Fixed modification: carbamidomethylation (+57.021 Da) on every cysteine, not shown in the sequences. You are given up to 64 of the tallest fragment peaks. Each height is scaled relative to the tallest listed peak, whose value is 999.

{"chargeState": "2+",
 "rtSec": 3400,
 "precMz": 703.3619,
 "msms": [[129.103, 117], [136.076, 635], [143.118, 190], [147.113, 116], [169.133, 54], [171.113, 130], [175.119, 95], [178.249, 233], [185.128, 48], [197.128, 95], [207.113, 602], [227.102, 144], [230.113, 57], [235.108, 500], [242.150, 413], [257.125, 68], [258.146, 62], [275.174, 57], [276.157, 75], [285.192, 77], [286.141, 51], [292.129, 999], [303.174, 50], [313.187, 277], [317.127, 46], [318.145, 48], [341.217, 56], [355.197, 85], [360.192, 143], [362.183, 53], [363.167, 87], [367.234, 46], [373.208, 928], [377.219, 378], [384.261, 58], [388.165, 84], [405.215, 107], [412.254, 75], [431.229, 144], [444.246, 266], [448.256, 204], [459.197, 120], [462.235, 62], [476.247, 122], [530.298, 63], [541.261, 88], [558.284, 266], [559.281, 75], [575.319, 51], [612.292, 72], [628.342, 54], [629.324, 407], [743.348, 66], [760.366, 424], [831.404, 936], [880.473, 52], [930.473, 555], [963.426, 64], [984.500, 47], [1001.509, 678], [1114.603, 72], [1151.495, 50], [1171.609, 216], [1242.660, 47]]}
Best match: YAGLAVAMANAPEK
Confidence: high
PTMs: none | Calculated monoisotopic mass: 1404.7071 Da | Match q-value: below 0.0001 | Observed mass: 1404.709 Da
What each peak is: 129.103 [y1-H2O], 136.076 [imm Y], 143.118 [internal GL-CO], 147.113 [y1], 171.113 [internal GL], 185.128 [internal LA], 207.113 [a2], 227.102 [internal PE], 235.108 [b2], 242.150 [internal AGL], 257.125 [internal ANA], 258.146 [y2-H2O], 276.157 [y2], 292.129 [b3], 313.187 [internal AGLA], 317.127 [internal MAN], 341.217 [internal GLAV], 355.197 [y3-H2O], 373.208 [y3], 377.219 [a4], 388.165 [internal AMAN], 405.215 [b4], 444.246 [y4], 448.256 [a5], 476.247 [b5], 541.261 [y5-NH3], 558.284 [y5], 575.319 [b6], 628.342 [b7-H2O], 629.324 [y6], 760.366 [y7], 831.404 [y8], 930.473 [y9], 1001.509 [y10], 1114.603 [y11], 1171.609 [y12], 1242.660 [y13]

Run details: Taxon: Moorella thermoacetica ATCC 39073. The sample: strain: ATCC 39073. Proteolytic enzyme: trypsin. Instrument: Orbitrap Fusion Lumos (fragmentation by HCD).